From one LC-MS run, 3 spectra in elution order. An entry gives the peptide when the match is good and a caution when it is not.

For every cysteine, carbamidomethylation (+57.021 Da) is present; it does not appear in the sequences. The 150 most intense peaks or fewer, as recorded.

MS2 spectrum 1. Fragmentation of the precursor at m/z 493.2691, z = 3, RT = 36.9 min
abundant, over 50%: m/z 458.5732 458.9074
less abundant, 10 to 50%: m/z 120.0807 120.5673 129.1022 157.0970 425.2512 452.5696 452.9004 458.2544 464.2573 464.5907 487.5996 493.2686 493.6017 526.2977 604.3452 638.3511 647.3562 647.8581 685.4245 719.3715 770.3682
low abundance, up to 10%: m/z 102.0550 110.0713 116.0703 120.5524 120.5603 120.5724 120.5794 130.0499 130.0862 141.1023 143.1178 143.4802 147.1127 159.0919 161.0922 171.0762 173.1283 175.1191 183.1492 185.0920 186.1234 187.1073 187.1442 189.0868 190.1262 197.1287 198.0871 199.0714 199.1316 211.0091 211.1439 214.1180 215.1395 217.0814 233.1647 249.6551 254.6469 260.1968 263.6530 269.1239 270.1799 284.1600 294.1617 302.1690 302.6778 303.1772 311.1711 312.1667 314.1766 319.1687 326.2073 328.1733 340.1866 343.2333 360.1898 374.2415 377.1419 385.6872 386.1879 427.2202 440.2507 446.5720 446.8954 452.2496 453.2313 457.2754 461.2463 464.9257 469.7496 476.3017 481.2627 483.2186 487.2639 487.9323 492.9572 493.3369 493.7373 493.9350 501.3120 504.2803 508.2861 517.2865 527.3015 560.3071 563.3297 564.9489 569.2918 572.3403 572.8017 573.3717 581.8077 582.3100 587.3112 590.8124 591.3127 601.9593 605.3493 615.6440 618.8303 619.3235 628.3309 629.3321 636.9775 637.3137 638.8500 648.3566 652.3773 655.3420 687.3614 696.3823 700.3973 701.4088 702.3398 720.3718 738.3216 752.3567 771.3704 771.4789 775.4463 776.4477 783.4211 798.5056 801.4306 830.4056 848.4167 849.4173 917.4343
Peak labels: none
Top candidate: unidentified
Observed mass: 1476.785 Da

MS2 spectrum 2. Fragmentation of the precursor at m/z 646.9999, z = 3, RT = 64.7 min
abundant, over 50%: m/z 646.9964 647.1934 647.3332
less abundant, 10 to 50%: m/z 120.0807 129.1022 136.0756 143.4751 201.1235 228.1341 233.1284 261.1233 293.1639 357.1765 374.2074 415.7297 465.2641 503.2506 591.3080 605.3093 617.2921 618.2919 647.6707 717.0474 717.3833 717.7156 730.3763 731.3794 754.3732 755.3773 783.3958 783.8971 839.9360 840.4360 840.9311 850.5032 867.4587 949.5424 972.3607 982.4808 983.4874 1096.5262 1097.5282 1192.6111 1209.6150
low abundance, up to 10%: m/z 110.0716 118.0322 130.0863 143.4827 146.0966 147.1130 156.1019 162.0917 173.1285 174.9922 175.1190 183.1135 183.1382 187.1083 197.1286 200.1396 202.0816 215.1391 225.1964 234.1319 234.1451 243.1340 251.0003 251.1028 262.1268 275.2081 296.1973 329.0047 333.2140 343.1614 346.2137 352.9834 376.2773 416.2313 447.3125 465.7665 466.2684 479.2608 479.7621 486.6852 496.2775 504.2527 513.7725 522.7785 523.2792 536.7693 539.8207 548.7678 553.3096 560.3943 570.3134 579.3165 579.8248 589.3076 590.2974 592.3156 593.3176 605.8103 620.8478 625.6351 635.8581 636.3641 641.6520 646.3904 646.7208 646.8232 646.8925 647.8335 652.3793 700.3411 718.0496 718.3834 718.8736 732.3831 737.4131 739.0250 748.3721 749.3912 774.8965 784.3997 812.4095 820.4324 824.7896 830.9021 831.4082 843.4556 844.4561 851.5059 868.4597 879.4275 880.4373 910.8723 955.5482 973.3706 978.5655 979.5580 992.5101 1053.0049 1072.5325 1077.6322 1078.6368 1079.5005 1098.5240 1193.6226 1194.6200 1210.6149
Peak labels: 129.1022 is y1-H2O, 130.0863 is y1-NH3, 136.0756 is Imm-Y, 147.1130 is y1, 162.0917 is a1, 187.1083 is y3-NH3++, 200.1396 is internal-NI-CO, 202.0816 is internal-NS, 215.1391 is internal-IE-CO, 228.1341 is internal-NI, 233.1284 is a2, 234.1319 is a2 isotope, 243.1340 is internal-IE, 261.1233 is b2, 262.1268 is b2 isotope, 275.2081 is y2, 343.1614 is internal-LND, 346.2137 is a3, 357.1765 is internal-IEN, 374.2074 is b3, 503.2506 is b4, 504.2527 is b4 isotope, 548.7678 is y9++, 591.3080 is y5, 592.3156 is y5 isotope, 605.3093 is y10++, 605.8103 is y10++ isotope, 617.2921 is b5, 618.2919 is b5 isotope, 646.9964 is precursor+++, 647.3332 is precursor+++ isotope, 647.6707 is precursor+++ 2nd isotope, 718.8736 is y12++, 730.3763 is b6, 731.3794 is b6 isotope, 732.3831 is b6 2nd isotope, 754.3732 is y6, 755.3773 is y6 isotope, 783.3958 is y13++, 783.8971 is y13++ isotope, 784.3997 is y13++ 2nd isotope, 839.9360 is y14++, 840.4360 is y14++ isotope, 840.9311 is y14++ 2nd isotope, 843.4556 is b7, 844.4561 is b7 isotope, 867.4587 is y7, 868.4597 is y7 isotope, 982.4808 is y8, 983.4874 is y8 isotope, 1072.5325 is b9, 1079.5005 is y9-NH3, 1096.5262 is y9, 1097.5282 is y9 isotope, 1098.5240 is y9 2nd isotope, 1209.6150 is y10, 1210.6149 is y10 isotope
Top candidate: (+26.02)-YAIENILNDLYNSDKK (prob. 0.85)
Precursor error: +2.3 ppm
Observed mass: 1937.978 Da
Order taken from the database: Y1-A2, N12-D14

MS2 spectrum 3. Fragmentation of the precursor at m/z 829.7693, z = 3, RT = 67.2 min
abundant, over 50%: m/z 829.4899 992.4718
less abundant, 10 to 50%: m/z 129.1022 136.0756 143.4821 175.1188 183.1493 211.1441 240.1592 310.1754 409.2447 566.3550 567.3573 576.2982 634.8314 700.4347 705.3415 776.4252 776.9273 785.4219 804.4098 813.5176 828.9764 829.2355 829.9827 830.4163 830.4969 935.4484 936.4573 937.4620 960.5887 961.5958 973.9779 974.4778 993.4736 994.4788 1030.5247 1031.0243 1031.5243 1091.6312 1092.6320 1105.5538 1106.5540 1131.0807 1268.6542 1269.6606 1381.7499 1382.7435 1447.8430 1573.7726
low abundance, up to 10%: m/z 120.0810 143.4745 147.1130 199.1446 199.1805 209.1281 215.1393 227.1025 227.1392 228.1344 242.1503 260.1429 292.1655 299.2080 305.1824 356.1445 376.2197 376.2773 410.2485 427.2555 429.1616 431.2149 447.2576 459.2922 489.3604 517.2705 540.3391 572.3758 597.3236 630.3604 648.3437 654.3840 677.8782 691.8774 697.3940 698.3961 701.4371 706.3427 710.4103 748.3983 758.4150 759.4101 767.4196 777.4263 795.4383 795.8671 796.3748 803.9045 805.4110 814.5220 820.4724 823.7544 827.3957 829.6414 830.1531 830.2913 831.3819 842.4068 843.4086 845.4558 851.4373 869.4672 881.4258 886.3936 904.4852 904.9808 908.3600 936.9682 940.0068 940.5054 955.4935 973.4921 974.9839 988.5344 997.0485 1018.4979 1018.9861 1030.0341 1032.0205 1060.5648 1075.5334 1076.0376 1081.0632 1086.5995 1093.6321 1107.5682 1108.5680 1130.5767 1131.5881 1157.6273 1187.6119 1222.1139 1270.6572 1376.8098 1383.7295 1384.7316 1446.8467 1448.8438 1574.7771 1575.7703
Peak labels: 129.1022 is y1-H2O, 136.0756 is Imm-Y, 147.1130 is y1, 409.2447 is b4-H2O, 410.2485 is b4-H2O isotope, 427.2555 is b4, 517.2705 is y8++, 540.3391 is b5, 823.7544 is precursor-NH3+++, 904.4852 is y7, 973.9779 is y17++, 974.4778 is y17++ isotope, 974.9839 is y17++ 2nd isotope, 1030.5247 is y18++, 1031.0243 is y18++ isotope, 1031.5243 is y18++ 2nd isotope, 1032.0205 is y18++ 3rd isotope
Top candidate: LAIELGIM(+15.99)VPGEDVESYIHEKK as its M+1 isotope (prob. 0.50); or LAIELGIMVP(+15.99)GEDVESYIHEKK as its M+1 isotope (prob. 0.05)
Observed mass: 2486.286 Da (M+1 peak)

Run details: Protease for the digest: trypsin. Mass spectrometer used: Orbitrap Ascend.